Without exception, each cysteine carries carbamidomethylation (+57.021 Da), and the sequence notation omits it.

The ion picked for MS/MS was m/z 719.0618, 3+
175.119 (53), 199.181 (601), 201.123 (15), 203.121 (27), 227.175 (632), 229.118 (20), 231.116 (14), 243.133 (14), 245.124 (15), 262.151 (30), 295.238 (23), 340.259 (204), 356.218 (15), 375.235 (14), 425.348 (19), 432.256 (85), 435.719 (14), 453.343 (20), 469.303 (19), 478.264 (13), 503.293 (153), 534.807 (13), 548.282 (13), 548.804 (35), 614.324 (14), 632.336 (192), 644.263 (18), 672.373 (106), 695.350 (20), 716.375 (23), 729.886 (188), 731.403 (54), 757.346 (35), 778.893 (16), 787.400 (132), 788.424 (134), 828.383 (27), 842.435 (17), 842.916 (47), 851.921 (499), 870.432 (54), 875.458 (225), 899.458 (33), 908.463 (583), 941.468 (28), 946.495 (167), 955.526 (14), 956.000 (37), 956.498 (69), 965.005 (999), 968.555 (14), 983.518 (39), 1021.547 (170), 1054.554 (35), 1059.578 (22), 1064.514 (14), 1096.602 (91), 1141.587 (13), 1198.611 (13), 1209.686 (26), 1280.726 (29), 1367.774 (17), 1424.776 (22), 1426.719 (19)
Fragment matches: 175.119 is y1 +R; 262.151 is y2 +S; 375.235 is y3 +L; 432.256 is y4 +G; 503.293 is y5 +A; 632.336 is y6 +E; 731.403 is y7 +V; 788.424 is y8 +G; 875.458 is y9 +S; 946.495 is y10 +A; 1059.578 is y11 +I; 672.373 is y13^2 +RQ; 729.886 is y14^2 +D; 787.400 is y15^2 +D; 851.921 is y16^2 +E; 908.463 is y17^2 +I; 965.005 is y18^2 +L; 1021.547 is y19^2 +L; 227.175 is b2 +IL; 340.259 is b3 +L; 453.343 is b4 +I; 1096.602 is b9; 548.804 is b9^2; 1209.686 is b10 +I; 1280.726 is b11 +A; 1424.776 is b13 +SG; 245.124 is y2-NH3; 614.324 is y6-H2O; 778.893 is y15-NH3^2; 842.916 is y16-H2O^2; 899.458 is y17-H2O^2; 956.000 is y18-H2O^2; 956.498 is y18-NH3^2; 199.181 is a2; 425.348 is a4; 201.123 is int. LS; 229.118 is int. VE; 243.133 is int. IE; 356.218 is int. LIE; 469.303 is int. LLIE
Likeliest peptide: ILLIEDDRQIASGVEAGLSR
Chance of being right: 99%
Competing matches: nothing close
Mods: none; Chemical formula: C92H159N27O32; Calculated mass: 2154.1644 Da; Share of listed intensity explained: 92%; Protein: Response regulator transcription factor (phhR, Q0K5I4); Residues: 3-22; Organism: Cupriavidus necator; Measured neutral mass: 2154.164 Da; Order not fixed by the main ion series: R8-Q9

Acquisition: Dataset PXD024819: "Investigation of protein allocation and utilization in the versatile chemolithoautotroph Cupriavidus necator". Sampled organism(s): Cupriavidus necator H16. Sample conditions: strain: H16 (DSM 428); genome: GCA_000009285.2; material: whole cells; setting: chemostat steady state; medium: minimal medium, ammonium limitation (fructose carbon source); dilution rate: 0.20 per hour. Protease for the digest: trypsin. MS instrument: Q Exactive HF | fragmentation: HCD.